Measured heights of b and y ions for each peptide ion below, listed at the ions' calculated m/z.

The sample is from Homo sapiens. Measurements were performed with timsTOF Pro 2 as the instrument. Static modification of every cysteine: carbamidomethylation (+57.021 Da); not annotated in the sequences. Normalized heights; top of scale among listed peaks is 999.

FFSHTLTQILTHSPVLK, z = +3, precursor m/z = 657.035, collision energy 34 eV
340.708	519	y6(2+)
391.232	563	y7(2+)
456.318	444	y4
481.740	999	b8(2+)
519.235	326	b4
543.350	255	y5
645.348	616	b11(2+)
680.409	304	y6
713.878	686	b12(2+)
733.367	119	b6
757.394	770	b13(2+)
781.457	198	y7
834.414	422	b7
837.981	317	y15(2+)
855.454	678	b15(2+)
894.541	462	y8
911.996	647	b16(2+)
962.473	603	b8
1007.625	282	y9
1075.557	207	b9

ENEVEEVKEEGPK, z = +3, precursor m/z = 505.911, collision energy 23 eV
344.187	999	y6(2+)
458.243	966	y8(2+)
522.764	651	y9(2+)
559.272	353	y5
572.298	800	y10(2+)
636.820	861	y11(2+)

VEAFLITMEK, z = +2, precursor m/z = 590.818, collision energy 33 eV
229.118	957	b2
300.155	485	b3
407.196	380	y3
508.244	732	y4
560.308	697	b5
621.328	626	y5
734.412	626	y6
881.480	464	y7
952.517	999	y8
1081.560	443	y9